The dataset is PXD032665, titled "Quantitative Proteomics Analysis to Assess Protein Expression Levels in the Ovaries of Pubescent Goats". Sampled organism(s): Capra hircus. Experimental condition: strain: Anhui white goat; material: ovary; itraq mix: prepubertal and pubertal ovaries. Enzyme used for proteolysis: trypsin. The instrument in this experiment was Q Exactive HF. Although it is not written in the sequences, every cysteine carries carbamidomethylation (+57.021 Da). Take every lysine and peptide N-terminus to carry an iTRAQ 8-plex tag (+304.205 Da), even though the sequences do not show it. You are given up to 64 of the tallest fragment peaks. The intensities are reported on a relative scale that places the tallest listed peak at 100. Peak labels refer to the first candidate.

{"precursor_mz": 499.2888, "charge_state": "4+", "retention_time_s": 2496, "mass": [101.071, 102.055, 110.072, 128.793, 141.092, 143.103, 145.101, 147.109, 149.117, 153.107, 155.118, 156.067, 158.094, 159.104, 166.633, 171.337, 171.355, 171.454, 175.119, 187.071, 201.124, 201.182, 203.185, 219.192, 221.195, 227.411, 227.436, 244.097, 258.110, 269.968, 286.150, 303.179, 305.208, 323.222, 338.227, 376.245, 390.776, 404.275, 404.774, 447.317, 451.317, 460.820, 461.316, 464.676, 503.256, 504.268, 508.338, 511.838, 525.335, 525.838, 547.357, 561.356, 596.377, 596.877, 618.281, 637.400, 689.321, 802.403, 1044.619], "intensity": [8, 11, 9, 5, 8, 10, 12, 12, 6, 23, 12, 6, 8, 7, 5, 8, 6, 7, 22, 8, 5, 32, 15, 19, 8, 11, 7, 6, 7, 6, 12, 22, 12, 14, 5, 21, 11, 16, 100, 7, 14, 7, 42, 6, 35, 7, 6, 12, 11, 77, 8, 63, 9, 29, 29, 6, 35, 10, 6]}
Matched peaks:
| m/z | ion |
|---|---|
| 175.119 | y1+ |
| 303.179 | y2+ |
| 503.256 | y4+ |
| 618.281 | y5+ |
| 689.321 | y6+ |
| 802.403 | y7+ |
| 376.245 | b1+ |
| 404.774 | b2++ |
| 461.316 | b3++ |
| 525.838 | b4++ |
| 561.356 | b5++ |
| 596.877 | b6++ |
| 158.094 | y1-NH3+ |
| 286.150 | y2-NH3+ |
| 187.071 | internal-AD |
| 101.071 | imm Q |
| 102.055 | imm E |
Possible sequences:
  AKLEAAIADAEQR (0.99)
Modified residues: only the fixed ones
Elemental formula: C72[13C]14H148N24[15N]2O27
Theoretical neutral mass: 1993.1418 Da
Precursor error: -7.8 ppm
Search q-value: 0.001
Measured neutral mass: 1993.126 Da
Order not shown by the fragments: A10-E11